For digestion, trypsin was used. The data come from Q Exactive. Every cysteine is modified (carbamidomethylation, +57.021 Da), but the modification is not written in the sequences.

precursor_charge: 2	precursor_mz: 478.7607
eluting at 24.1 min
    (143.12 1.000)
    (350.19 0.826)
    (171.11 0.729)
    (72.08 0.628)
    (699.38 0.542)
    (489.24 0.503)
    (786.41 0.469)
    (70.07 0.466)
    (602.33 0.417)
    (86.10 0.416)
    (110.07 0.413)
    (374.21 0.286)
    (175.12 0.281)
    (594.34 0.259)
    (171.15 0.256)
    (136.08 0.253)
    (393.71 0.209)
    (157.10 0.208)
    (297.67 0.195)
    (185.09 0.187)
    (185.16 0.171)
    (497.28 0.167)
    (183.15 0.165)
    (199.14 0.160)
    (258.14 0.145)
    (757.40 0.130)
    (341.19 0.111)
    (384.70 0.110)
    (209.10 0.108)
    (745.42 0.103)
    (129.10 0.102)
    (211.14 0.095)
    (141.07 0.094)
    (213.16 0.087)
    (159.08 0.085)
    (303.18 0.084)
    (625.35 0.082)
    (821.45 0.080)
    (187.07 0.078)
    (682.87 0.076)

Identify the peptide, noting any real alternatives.
AVSPLDAQR [firm]

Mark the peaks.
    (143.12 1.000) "a(2)"
    (350.19 0.826) "y(6)(2+)"
    (171.11 0.729) "b(2)"
    (72.08 0.628) "immonium V"
    (699.38 0.542) "y(6)"
    (489.24 0.503) "y(4)"
    (786.41 0.469) "y(7)"
    (70.07 0.466) "immonium P"
    (602.33 0.417) "y(5)"
    (86.10 0.416) "immonium L/I"
    (110.07 0.413) "n/a"
    (374.21 0.286) "y(3)"
    (175.12 0.281) "y(1)"
    (594.34 0.259) "n/a"
    (171.15 0.256) "n/a"
    (136.08 0.253) "n/a"
    (393.71 0.209) "y(7)(2+)"
    (157.10 0.208) "internal SP-CO"
    (297.67 0.195) "n/a"
    (185.09 0.187) "internal SP"
    (185.16 0.171) "n/a"
    (497.28 0.167) "n/a"
    (183.15 0.165) "internal PL-CO"
    (199.14 0.160) "n/a"
    (258.14 0.145) "b(3)"
    (757.40 0.130) "n/a"
    (341.19 0.111) "n/a"
    (384.70 0.110) "y(7)-H2O(2+)"
    (209.10 0.108) "n/a"
    (745.42 0.103) "n/a"
    (129.10 0.102) "n/a"
    (211.14 0.095) "internal PL"
    (141.07 0.094) "n/a"
    (213.16 0.087) "n/a"
    (159.08 0.085) "internal DA-CO"
    (303.18 0.084) "y(2)"
    (625.35 0.082) "n/a"
    (821.45 0.080) "n/a"
    (187.07 0.078) "internal DA"
    (682.87 0.076) "n/a"

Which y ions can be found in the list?
y1, y2, y3, y4, y5, y6 and y7.

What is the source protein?
Dehydrogenase (FRAAL0440, Q0RTI3), residues 291 to 299.

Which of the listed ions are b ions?
b2 and b3.